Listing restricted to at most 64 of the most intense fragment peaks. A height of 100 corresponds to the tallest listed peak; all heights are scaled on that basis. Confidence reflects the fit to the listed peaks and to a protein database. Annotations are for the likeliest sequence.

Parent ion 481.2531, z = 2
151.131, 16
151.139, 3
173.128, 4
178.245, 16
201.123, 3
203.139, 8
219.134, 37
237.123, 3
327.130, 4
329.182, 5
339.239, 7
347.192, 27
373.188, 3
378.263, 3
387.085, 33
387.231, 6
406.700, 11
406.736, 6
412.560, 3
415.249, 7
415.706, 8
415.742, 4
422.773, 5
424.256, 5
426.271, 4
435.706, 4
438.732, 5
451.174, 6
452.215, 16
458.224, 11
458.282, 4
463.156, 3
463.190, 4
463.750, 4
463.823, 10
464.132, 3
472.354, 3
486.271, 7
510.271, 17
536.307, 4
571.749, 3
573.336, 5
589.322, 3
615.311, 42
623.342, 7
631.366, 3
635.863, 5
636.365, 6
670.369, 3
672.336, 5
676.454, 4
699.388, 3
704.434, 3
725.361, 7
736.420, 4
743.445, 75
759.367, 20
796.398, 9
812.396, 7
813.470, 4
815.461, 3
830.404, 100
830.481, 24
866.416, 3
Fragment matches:
- 203.139: y2
- 347.192: y4
- 589.322: y6
- 373.188: b3
- 486.271: b4
- 615.311: b5
- 672.336: b6
- 759.367: b7
- 830.404: b8
- 329.182: y4-H2O
- 458.224: y5-H2O
- 812.396: b8-H2O
Best candidate: FPQIEGSAL (high)
Formula: C44H68N10O14 | Calculated monoisotopic mass: 960.4916 Da | Intensity explained: 35% | Measured neutral mass: 960.492 Da | Residues the ladder does not order: F1-Q3

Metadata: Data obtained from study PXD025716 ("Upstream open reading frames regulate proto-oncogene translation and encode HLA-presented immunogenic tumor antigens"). The origin of the sample is Homo sapiens. Sample conditions: material: CD34-enriched hematopoietic progenitor cells from mobilized blood; clinical group: benign (no hematological malignancy); extract: HLA class I peptides (W6/32 immunoaffinity); method: nano-LC-MS/MS, Orbitrap Fusion Lumos, CID, positive. No protease was used to prepare these peptides. The peptide ions were fragmented by CID.